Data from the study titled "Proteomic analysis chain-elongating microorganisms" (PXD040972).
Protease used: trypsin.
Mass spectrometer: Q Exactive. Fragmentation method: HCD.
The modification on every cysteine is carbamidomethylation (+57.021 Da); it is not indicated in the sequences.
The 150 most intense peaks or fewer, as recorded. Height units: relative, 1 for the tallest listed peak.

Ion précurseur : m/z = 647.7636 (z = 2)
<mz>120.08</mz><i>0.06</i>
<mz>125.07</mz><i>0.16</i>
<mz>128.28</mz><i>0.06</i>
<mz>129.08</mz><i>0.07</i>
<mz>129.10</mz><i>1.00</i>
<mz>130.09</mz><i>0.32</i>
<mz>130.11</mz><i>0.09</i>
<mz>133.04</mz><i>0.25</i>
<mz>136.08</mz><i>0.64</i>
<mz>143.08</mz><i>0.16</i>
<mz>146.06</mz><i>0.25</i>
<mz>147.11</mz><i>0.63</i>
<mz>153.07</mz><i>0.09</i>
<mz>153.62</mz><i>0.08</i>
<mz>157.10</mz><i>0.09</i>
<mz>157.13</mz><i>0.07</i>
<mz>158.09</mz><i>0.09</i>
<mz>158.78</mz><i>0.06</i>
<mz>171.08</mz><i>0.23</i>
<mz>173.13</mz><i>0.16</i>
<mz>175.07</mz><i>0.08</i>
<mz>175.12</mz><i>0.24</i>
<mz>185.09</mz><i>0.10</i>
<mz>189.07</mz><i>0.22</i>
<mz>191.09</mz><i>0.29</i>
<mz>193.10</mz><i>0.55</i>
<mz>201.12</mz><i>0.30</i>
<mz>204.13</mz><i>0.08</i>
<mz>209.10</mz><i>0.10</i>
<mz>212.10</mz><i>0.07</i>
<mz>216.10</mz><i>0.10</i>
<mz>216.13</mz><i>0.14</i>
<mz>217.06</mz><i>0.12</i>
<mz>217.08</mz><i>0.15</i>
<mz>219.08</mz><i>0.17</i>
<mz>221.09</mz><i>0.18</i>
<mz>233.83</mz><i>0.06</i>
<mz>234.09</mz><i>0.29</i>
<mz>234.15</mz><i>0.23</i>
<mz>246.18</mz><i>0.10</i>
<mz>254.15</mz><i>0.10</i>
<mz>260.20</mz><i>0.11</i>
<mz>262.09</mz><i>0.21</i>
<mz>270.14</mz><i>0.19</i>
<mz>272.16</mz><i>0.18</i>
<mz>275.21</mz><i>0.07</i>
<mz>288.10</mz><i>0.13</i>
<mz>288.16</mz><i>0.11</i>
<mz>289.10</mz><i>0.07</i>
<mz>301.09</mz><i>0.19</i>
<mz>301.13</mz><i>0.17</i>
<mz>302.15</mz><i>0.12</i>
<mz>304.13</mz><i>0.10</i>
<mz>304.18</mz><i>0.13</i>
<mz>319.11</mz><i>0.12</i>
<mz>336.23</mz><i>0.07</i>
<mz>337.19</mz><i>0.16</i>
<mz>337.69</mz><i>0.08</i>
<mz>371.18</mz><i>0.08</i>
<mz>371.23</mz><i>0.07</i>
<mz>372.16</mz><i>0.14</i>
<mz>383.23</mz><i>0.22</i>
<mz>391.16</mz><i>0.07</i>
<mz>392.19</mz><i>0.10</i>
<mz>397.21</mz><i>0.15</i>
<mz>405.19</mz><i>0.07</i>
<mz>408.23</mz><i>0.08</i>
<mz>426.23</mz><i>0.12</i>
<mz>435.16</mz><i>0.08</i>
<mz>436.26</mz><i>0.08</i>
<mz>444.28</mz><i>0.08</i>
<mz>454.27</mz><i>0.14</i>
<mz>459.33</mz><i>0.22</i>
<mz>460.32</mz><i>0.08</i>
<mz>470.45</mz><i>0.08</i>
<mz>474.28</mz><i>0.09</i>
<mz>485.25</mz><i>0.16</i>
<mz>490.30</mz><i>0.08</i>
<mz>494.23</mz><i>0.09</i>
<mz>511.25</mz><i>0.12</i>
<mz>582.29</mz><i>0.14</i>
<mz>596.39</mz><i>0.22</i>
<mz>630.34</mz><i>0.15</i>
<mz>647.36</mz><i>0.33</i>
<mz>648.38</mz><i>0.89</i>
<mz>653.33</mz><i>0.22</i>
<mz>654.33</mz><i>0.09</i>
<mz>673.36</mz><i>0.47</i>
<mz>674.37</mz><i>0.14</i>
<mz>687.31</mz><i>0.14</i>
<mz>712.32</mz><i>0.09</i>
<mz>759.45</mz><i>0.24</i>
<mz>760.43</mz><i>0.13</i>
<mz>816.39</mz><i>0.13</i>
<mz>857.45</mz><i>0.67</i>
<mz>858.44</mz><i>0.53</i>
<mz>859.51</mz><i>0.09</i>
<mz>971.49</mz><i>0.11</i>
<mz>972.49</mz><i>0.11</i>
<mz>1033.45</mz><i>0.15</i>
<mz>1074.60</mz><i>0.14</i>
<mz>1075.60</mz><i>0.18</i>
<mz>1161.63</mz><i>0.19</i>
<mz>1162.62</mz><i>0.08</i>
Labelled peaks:
147.11  y1 +K
234.15  y2 +S
397.21  y3 +Y
511.25  y4 +N
582.29  y5 +A
653.33  y6 +A
816.39  y7 +Y
1033.45  y9 +GC
262.09  b2 +CT
319.11  b3 +G
129.10  y1-H2O
130.09  y1-NH3
216.13  y2-H2O
494.23  y4-NH3
301.09  b3-H2O
133.04  a1
234.09  a2
136.08  imm. Y
130.11  y1-H2O 13C
654.33  y6 13C
Rank 1: CTGCYAANYSK
Certainty: 99%
Modified residues: only the fixed ones
Theoretical neutral mass: 1293.5118 Da
Precursor mass error: +0.6 ppm
Observed mass: 1293.513 Da